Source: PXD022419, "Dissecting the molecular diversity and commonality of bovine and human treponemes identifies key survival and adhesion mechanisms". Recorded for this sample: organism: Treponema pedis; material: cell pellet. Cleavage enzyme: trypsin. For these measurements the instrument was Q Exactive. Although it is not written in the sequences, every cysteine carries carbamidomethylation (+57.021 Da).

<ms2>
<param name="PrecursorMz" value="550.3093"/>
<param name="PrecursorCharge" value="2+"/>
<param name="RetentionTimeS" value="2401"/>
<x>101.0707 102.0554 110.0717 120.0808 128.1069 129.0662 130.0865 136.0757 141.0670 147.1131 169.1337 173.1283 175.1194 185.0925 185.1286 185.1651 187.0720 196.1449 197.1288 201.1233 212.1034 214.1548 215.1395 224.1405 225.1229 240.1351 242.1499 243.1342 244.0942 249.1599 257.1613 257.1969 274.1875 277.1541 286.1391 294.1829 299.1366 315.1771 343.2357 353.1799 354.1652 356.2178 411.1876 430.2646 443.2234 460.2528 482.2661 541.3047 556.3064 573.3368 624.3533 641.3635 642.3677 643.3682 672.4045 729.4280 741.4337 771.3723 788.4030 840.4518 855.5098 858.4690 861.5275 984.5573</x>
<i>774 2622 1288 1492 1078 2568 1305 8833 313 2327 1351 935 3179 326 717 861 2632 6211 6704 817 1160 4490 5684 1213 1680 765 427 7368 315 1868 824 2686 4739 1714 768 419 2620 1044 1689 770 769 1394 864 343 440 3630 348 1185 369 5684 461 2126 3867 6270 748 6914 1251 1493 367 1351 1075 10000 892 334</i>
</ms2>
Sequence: QIEGVLGEVR
Confidence: very high, 99%
Chemical formula: C47H82N14O16 | Monoisotopic mass: 1098.6033 Da | Cleavages seen: 7 of 9 | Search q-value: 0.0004 | From protein: Chromosome partition protein Smc (smc, S5ZNC9) | Neutral mass: 1098.604 Da | Stretches of unproven order: Q1-I2, G7-E8
Fragment assignments: [(101.0707, "a1"), (102.0554, "Imm-E"), (175.1194, "y1"), (214.1548, "a2"), (224.1405, "b2-H2O"), (225.1229, "b2-NH3"), (242.1499, "b2"), (257.1613, "y2-NH3"), (274.1875, "y2"), (286.1391, "int(EGV)"), (353.1799, "b3-H2O"), (354.1652, "b3-NH3"), (411.1876, "b4-NH3"), (443.2234, "y4-NH3"), (460.2528, "y4"), (541.3047, "precursor-H2O++"), (556.3064, "y5-NH3"), (573.3368, "y5"), (672.4045, "y6"), (729.4280, "y7"), (840.4518, "y8-H2O"), (858.4690, "y8")]